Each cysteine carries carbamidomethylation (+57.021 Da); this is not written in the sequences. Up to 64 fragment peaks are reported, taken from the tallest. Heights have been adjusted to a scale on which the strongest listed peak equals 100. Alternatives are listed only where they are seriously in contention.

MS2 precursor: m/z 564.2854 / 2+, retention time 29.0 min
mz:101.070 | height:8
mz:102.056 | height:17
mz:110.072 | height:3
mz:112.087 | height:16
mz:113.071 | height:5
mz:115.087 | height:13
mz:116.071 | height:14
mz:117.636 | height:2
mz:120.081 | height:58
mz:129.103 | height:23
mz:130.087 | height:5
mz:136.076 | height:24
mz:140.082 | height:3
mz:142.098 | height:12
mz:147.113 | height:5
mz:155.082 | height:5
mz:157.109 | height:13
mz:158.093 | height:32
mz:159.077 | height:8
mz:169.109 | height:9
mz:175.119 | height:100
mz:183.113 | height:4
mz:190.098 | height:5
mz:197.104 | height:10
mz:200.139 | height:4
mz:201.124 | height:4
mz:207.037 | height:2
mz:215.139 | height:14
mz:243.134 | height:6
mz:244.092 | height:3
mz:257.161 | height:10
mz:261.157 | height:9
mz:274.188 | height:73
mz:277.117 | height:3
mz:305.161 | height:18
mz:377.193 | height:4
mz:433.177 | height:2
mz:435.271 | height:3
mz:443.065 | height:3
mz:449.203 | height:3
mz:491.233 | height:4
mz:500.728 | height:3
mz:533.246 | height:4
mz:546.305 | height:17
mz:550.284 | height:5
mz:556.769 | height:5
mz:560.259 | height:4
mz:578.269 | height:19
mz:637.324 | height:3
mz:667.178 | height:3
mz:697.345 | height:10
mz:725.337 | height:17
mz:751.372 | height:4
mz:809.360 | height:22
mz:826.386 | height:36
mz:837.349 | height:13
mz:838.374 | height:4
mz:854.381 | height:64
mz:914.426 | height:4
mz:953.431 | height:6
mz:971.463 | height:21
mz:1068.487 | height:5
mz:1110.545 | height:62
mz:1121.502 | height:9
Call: RGYNSFEVR
Confidence: secure
Modified residues: none
Error: +3.8 ppm
Intensity explained: 63%
Bond coverage: 8 of 8
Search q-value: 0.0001
Observed mass: 1126.556 Da
Residues the ladder does not order: none
Matched peaks: imm E 102.06 | imm R-NH3 112.09 | imm F 120.08 | imm Y 136.08 | y1-H2O 157.11 | y1-NH3 158.09 | y1 175.12 | b2-NH3 197.10 | y2-NH3 257.16 | y2 274.19 | internal FE 277.12 | b3 377.19 | y7-NH3 2+ 449.20 | b4 491.23 | b5-H2O 560.26 | b5 578.27 | y5 637.32 | a6 697.35 | b6 725.34 | y6 751.37 | a7 826.39 | b7-NH3 837.35 | b7 854.38 | y7 914.43 | b8 953.43 | y8 971.46

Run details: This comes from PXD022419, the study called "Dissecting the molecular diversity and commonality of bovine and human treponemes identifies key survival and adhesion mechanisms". Sample conditions: organism: Treponema sp. T19; material: cell pellet. Proteolysis was carried out with trypsin. Instrument of acquisition: Q Exactive.